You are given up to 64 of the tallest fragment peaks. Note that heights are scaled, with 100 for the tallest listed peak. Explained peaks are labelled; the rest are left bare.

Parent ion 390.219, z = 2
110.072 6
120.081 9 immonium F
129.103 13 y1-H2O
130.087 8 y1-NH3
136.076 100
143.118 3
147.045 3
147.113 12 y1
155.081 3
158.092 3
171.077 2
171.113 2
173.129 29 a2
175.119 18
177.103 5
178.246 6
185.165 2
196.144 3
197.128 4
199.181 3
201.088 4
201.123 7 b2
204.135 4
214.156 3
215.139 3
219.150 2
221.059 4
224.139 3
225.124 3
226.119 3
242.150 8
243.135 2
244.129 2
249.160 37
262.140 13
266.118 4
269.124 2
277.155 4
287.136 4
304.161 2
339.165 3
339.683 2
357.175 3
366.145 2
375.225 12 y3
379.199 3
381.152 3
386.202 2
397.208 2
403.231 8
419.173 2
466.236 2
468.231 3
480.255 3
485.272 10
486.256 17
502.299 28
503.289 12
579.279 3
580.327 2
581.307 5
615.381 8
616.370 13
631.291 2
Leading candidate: VTFGDLK, speculative

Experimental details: Sample origin: Moorella thermoacetica ATCC 39073. Recorded for this sample: strain: ATCC 39073. Digest: trypsin. The mass spectrometer used was Orbitrap Fusion Lumos, with HCD as the fragmentation method.